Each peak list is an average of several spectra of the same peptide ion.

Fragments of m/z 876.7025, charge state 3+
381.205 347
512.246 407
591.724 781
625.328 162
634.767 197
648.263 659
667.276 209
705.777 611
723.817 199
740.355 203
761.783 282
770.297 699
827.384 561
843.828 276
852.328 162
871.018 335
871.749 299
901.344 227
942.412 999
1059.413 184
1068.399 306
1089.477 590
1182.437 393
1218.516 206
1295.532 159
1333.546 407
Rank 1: SYQDKDDSENIDEFDSDIMFSK (99%)
Order not shown by the fragments: S1-D7, S8-E9, F20-K22
Peak assignments: 381.205 = y3+, 512.246 = y4+, 591.724 = b10++, 625.328 = y5+, 648.263 = b11++, 667.276 = y11++, 705.777 = b12++, 723.817 = y12++, 740.355 = y6+, 761.783 = b13-NH3++, 770.297 = b13++, 827.384 = y7+, 843.828 = b14++, 852.328 = b7+, 871.018 = precursor-NH3+++, 901.344 = b15++, 942.412 = y8+, 1068.399 = b9+, 1089.477 = y9+, 1182.437 = b10+, 1218.516 = y10+, 1295.532 = b11+, 1333.546 = y11+

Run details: Material from Zea mays was analysed. Ions fragmented via CID.